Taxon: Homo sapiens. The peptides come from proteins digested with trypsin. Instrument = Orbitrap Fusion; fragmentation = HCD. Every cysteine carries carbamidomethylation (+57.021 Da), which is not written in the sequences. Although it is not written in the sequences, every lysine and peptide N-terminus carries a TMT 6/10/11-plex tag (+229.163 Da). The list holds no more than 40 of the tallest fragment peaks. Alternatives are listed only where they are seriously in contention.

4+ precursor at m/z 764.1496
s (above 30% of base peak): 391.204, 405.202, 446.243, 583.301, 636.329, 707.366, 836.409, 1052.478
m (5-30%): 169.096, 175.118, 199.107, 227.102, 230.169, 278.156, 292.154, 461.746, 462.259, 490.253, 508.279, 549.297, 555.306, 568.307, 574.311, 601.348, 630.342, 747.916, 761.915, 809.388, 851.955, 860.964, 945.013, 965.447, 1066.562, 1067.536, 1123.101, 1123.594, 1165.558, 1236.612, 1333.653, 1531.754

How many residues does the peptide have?
The peptide is 25 residues long.

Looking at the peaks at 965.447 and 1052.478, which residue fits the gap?
Subtraction gives 87.031, which matches the residue mass of serine (S) (87.032).

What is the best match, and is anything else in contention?
TDHPEIGEGKPTPALSEEASSSSIR
Confidence: confident

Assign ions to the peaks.
y1 175.118
y5 549.297
y6 636.329
y7 707.366
y8 836.409
y9 965.447
y10 1052.478
y12 1236.612
y13 1333.653
y15 1531.754
y20^2 1123.101
b2 446.243
b3 583.301
b3^2 292.154
b5^2 405.202
b6^2 461.746
b7^2 490.253
b9 1165.558
b10^2 761.915
b10^3 508.279
b12^2 860.964
b12^3 574.311
b14^2 945.013
b14^3 630.342
b12-H2O^2 851.955
a3 555.306
int PA 169.096
int PT 199.107
int PE 227.102
int GEGK 601.348
intact tag 230.169
y20^2 iso1 1123.594